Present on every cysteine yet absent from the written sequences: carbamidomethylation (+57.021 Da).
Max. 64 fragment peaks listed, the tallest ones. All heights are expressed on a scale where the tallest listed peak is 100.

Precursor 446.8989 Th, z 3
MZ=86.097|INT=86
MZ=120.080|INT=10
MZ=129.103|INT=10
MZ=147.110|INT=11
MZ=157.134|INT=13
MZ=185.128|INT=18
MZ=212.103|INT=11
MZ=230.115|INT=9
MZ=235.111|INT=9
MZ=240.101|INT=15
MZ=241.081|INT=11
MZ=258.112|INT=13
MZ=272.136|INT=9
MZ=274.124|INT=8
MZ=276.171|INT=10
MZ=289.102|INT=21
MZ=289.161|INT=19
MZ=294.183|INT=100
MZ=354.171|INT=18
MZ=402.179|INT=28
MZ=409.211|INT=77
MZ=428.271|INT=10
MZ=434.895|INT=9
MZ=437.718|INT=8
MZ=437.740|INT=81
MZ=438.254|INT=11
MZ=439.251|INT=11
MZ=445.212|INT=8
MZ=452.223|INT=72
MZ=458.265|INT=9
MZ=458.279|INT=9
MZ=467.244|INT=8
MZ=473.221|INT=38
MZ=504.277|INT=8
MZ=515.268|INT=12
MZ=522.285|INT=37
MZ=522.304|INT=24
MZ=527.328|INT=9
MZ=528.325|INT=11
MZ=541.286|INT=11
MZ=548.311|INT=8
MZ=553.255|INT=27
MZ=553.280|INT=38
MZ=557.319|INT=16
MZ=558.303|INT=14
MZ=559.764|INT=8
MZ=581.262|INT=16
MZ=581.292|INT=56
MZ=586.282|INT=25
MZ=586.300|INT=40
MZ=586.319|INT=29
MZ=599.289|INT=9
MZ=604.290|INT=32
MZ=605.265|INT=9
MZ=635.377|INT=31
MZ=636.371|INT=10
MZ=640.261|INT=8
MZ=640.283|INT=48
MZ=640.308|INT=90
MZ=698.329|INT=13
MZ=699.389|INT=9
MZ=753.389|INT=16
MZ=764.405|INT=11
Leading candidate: IAICGAISTYNR (secure, 99%)
Chemical formula: C57H95N17O18S; Monoisotopic mass: 1337.6762 Da; Mass error: -1.0 ppm; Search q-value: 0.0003; Protein match: Prostaglandin reductase 1 (PTGR1, Q14914); Residues: 236-247; Protein's organism: Homo sapiens; Observed mass: 1337.675 Da
Annotation:
ion	m/z
Imm-L/I	86.10
a2	157.13
b2	185.13
y2-NH3	272.14
y2	289.16
internal-AICG	402.18
y3	452.22
b5	515.27
y4	553.28
a6	558.30
b6	586.30
y11-H2O^2+	604.29
y5	640.31
b7	699.39
y6	753.39

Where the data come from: Sampled organism(s): Homo sapiens. Sample conditions: material: induced pluripotent stem cells; strain: 32R1-P32. The protease here was trypsin. Data were collected on TripleTOF 5600.